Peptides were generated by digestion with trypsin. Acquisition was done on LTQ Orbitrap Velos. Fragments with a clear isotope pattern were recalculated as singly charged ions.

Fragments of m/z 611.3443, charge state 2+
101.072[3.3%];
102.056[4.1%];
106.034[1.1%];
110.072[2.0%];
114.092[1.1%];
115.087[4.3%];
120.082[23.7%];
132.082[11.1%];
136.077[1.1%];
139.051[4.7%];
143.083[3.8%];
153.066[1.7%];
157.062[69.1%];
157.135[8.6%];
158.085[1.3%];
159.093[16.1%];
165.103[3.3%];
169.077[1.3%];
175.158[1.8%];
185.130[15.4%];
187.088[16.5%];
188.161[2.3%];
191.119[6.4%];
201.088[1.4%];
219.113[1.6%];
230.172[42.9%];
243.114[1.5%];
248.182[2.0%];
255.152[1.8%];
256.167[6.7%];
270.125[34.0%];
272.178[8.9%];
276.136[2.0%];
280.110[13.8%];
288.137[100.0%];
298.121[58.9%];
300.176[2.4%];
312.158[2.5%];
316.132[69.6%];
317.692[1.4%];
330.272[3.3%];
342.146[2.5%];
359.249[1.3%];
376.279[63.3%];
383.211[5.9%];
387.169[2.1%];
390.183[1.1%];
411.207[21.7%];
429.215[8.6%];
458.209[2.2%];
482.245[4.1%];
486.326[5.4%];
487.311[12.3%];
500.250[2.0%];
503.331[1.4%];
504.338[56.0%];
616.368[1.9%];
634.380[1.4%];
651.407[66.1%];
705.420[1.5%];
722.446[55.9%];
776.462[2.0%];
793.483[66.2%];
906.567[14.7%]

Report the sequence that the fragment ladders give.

The precursor ion at m/z 611.3443 carries charge 2+, so its neutral mass is 1220.674 Da.

y ions read from the C-terminal end; the starting point is water plus a proton (19.018):
y1 376.279: +357.261 = K(+229.16)
y2 504.338: +128.059 = Q
y3 651.407: +147.069 = F
y4 722.446: +71.039 = A
y5 793.483: +71.037 = A
y6 906.567: +113.084 = L/I
Last y ion to MH+: 315.11 = tentatively E + W, order unknown

Reading from the N-terminal end, the b series starts at a proton (1.007):
b2 316.132: +315.125 = tentatively E + W, order unknown
b3 429.215: +113.083 = L/I
b4 500.250: +71.035 = A

These steps get as far as <315.125>LAAFQK[TMT6plex], leaving the gaps open. L is written for L/I.

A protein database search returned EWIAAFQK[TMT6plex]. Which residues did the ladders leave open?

315.125 = EW (calculated 315.122)
Peptide mass: 1220.676 Da (calculated).

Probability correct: 99%
What each peak is: 101.072 immonium Q | 102.056 a1 | 115.087 AA-CO internal | 120.082 immonium F | 143.083 AA internal | 157.135 IA-CO internal | 159.093 immonium W | 185.130 IA internal | 191.119 AF-CO internal | 219.113 AF internal | 230.172 whole tag | 256.167 IAA internal | 276.136 FQ internal | 288.137 a2 | 298.121 b2-H2O | 316.132 b2 | 359.249 y1-NH3 | 376.279 y1 | 411.207 b3-H2O | 429.215 b3 | 482.245 b4-H2O | 486.326 y2-H2O | 487.311 y2-NH3 | 500.250 b4 | 504.338 y2 | 634.380 y3-NH3 | 651.407 y3 | 705.420 y4-NH3 | 722.446 y4 | 776.462 y5-NH3 | 793.483 y5 | 906.567 y6